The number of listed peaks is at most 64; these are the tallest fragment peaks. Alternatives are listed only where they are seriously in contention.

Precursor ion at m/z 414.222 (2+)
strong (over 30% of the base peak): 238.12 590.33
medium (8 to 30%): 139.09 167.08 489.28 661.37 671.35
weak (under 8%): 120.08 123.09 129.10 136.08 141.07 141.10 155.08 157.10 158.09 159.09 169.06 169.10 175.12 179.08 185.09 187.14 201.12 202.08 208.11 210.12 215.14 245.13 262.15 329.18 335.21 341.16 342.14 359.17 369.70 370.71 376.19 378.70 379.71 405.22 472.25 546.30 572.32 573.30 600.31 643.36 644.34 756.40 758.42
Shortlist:
#1 S[-18.0106]APTGEKR (90%)
Matched intensity: 66% | Bond coverage: 5 of 7 | Protein match: Aluminum activated malate transporter family protein (AXX17_At5g45060, A0A178UK00) | Measured neutral mass: 826.429 Da | Residues the ladder does not order: G5-K7
What each peak is:
mz,ion
141.07,b_2
141.10,internal AP-CO
158.09,y_1-NH3
169.10,internal AP
175.12,y_1
210.12,a_3
238.12,b_3
370.71,y_7-H2O++
379.71,y_7++
405.22,precursor-H2O++
472.25,y_4-NH3
489.28,y_4
572.32,y_5-H2O
573.30,y_5-NH3
590.33,y_5
758.42,y_7

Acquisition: Sample: Arabidopsis thaliana. Conditions of this sample: strain: Col-0; material: seedlings, 7-day-old; extract: streptavidin pull-down of biotinylated proteins, on-bead trypsin digest. Proteins were proteolysed with trypsin. Spectra from Orbitrap Exploris 480, fragmentation method HCD.